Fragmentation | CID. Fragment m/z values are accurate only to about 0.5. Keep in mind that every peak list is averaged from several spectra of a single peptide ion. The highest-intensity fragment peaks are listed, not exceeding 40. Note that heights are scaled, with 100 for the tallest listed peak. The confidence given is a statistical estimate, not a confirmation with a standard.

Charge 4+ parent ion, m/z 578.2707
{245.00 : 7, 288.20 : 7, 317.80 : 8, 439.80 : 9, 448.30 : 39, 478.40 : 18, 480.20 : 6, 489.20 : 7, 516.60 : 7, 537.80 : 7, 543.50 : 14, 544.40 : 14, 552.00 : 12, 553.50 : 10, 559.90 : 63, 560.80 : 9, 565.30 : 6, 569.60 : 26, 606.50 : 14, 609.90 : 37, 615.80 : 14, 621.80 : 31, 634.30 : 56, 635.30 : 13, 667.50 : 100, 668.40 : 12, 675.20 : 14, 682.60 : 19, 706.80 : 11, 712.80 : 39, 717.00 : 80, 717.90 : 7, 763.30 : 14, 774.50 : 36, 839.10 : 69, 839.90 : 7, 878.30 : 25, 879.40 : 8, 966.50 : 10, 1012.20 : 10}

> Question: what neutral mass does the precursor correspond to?
Result 2309.054 Da; calc: (m/z − 1.00728) × 4.

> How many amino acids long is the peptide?
18 amino acid residues.

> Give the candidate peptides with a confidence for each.
HDSIHELSWIDVDEWC[Carbamidomethyl]IR, probability 0.99

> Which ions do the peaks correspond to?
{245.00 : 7 [unknown], 288.20 : 7 [y2+], 317.80 : 8 [y4++], 439.80 : 9 [y6++], 448.30 : 39 [y3+], 478.40 : 18 [b12+++], 480.20 : 6 [unknown], 489.20 : 7 [y7++], 516.60 : 7 [b13+++], 537.80 : 7 [unknown], 543.50 : 14 [unknown], 544.40 : 14 [unknown], 552.00 : 12 [unknown], 553.50 : 10 [b9++], 559.90 : 63 [b14+++], 560.80 : 9 [unknown], 565.30 : 6 [unknown], 569.60 : 26 [unknown], 606.50 : 14 [unknown], 609.90 : 37 [b10++], 615.80 : 14 [unknown], 621.80 : 31 [b15+++], 634.30 : 56 [y4+], 635.30 : 13 [y4+ isotope], 667.50 : 100 [b11++], 668.40 : 12 [unknown], 675.20 : 14 [b16+++], 682.60 : 19 [unknown], 706.80 : 11 [unknown], 712.80 : 39 [b17+++], 717.00 : 80 [b12++], 717.90 : 7 [unknown], 763.30 : 14 [y5+], 774.50 : 36 [b13++], 839.10 : 69 [b14++], 839.90 : 7 [unknown], 878.30 : 25 [y6+], 879.40 : 8 [y6+ isotope], 966.50 : 10 [unknown], 1012.20 : 10 [b16++]}

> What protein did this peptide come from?
ATP-dependent 6-phosphofructokinase (pfk1, O42938), residues 629 to 646.

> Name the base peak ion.
What appears at m/z 667.50 is b11++, namely the first 11 residues (HDSIHELSWID), charge 2+.